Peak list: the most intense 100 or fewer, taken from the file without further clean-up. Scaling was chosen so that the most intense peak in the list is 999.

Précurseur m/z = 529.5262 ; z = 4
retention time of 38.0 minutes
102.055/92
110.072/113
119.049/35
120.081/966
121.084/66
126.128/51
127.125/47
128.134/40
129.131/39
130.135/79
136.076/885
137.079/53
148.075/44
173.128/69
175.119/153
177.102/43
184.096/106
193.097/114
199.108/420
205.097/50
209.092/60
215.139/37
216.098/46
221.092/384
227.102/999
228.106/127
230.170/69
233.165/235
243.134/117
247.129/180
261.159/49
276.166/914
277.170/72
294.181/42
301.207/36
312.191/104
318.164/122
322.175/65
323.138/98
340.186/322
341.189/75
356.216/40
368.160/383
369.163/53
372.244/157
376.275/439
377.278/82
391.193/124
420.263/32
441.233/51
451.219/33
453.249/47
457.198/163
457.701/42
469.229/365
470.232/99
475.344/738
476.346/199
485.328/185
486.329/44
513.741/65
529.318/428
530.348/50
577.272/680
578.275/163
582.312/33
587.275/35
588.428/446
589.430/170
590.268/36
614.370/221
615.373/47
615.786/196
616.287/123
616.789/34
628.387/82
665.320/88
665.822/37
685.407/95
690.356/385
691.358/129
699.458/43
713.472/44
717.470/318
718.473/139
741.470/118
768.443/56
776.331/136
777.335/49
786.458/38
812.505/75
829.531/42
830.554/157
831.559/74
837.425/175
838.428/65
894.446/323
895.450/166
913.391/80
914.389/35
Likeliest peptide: [TMT6plex]-AALEATVGFLHGEHYDR (confidence 0.99)
Theoretical neutral mass: 2114.0748 Da | Precursor error: +0.4 ppm | Bonds covered: 13 of 16 | Source protein: DUF47 family protein (DQK91_16095, A0A6P1ZH52) | Neutral mass: 2114.076 Da | Order not shown by the fragments: G12-E13, H14-D16
Fragment ions: imm. F = 120.081 | imm. Y = 136.076 | b4 = 614.370 | y10 2+ = 615.786 | b3 = 485.328 | y7 2+ = 457.198 | b2 = 372.244 | y1 = 175.119 | y6 = 776.331 | y10 2+ isotope = 616.287 | imm. H = 110.072 | b5 = 685.407 | imm. E = 102.055 | y11 2+ = 665.320 | y7 = 913.391 | reporter = 130.135 | cleaved tag = 230.170 | imm. F isotope = 121.084 | y8 2+ = 513.741 | b6-H2O = 768.443 | imm. Y isotope = 137.079 | reporter = 126.128 | y6 isotope = 777.335 | reporter = 127.125 | b4 isotope = 615.373 | b3 isotope = 486.329 | y7 2+ isotope = 457.701 | reporter = 128.134 | reporter = 129.131 | b6 = 786.458 | y11 2+ isotope = 665.822 | y4 = 590.268 | b1 = 301.207 | y7 isotope = 914.389 | y9 2+ = 587.275 | y10 2+ 2nd isotope = 616.789

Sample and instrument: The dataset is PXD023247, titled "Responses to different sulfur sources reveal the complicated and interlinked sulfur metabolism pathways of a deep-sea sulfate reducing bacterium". Sample: Oceanidesulfovibrio marinus. Experimental condition: run type: fraction series; strain: CS1; material: cells. Digested with trypsin. The fragmentation method was HCD, and the measurements were made on Q Exactive Plus.